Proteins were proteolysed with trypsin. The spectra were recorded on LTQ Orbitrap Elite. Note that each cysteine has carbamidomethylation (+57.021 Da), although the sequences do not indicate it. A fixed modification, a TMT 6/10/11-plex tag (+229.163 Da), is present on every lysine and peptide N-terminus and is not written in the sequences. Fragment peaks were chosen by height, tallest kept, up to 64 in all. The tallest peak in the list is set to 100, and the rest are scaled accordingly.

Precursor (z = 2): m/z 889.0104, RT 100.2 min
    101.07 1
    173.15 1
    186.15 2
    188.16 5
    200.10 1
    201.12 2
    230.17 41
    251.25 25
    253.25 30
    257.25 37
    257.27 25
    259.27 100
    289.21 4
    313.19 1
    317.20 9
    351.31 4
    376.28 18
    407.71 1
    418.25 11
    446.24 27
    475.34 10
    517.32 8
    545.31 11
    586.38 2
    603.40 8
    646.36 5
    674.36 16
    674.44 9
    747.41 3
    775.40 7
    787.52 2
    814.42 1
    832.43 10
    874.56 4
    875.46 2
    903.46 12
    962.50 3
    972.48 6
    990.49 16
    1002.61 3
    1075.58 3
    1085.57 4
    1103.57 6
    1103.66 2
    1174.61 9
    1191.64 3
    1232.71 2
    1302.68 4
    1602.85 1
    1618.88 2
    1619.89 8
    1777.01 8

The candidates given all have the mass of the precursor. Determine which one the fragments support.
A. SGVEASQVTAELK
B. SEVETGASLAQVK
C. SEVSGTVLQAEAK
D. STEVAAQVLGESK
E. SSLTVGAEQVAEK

B, namely SEVETGASLAQVK.

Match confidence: 99%
Matched peaks: y(1) = 376.28; y(2) = 475.34; y(3) = 603.40; y(4) = 674.44; y(5) = 787.52; y(6) = 874.56; y(8) = 1002.61; y(9) = 1103.66; y(10) = 1232.71; b(1) = 317.20; b(2) = 446.24; b(3) = 545.31; b(4) = 674.36; b(5) = 775.40; b(6) = 832.43; b(7) = 903.46; b(8) = 990.49; b(9) = 1103.57; b(10) = 1174.61; b(11) = 1302.68; y(3)-NH3 = 586.38; b(6)-H2O = 814.42; b(8)-H2O = 972.48; b(9)-H2O = 1085.57; a(1) = 289.21; a(2) = 418.25; a(3) = 517.32; a(4) = 646.36; a(5) = 747.41; a(7) = 875.46; a(8) = 962.50; a(9) = 1075.58; parent = 1777.01; int(AQ) = 200.10; int(SL) = 201.12; int(LAQ) = 313.19; imm. Q = 101.07; intact tag = 230.17